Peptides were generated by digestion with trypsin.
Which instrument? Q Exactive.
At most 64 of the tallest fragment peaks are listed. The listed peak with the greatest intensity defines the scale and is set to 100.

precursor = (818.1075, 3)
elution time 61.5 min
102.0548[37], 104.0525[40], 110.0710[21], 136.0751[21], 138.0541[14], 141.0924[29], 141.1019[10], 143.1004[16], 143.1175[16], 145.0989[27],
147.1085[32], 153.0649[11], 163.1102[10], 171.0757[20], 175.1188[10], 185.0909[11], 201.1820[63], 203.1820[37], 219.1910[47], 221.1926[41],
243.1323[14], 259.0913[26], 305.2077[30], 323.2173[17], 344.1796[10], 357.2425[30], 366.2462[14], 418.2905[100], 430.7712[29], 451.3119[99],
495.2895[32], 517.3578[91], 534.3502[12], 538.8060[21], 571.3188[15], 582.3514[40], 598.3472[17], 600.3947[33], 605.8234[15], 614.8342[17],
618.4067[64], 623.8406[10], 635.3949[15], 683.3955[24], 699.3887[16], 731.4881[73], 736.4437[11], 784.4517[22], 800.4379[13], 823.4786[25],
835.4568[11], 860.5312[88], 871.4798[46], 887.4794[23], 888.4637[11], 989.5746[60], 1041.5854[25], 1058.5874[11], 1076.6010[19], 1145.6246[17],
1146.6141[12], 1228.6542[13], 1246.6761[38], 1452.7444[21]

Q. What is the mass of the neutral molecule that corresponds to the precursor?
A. First m/z − 1.00728, then × 3: 2451.301 Da.

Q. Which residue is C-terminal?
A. Residue: lysine (K).

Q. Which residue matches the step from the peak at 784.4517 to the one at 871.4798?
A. The observed gap, 87.0281, agrees with the residue mass of serine (S), 87.0320.

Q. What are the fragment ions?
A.
| m/z | ion |
|---|---|
| 451.31 | y1 |
| 582.35 | y2 |
| 683.40 | y3 |
| 784.45 | y4 |
| 871.48 | y5 |
| 1041.59 | y7 |
| 418.29 | b1 |
| 517.36 | b2 |
| 618.41 | b3 |
| 731.49 | b4 |
| 860.53 | b5 |
| 989.57 | b6 |
| 1076.60 | b7 |
| 600.39 | b3-18 |
| 1058.59 | b7-18 |
| 1145.62 | b8-18 |
| 1246.68 | b9-18 |
| 243.13 | internal-LE |
| 259.09 | internal-EE |
| 344.18 | internal-TLE |
| 102.05 | Imm-E |
| 104.05 | Imm-M |
| 305.21 | tag ion |

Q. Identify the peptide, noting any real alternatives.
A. (itraq8)-LVTLEESSTM(ox)GISTTMK(itraq8)
Certainty: good, 95%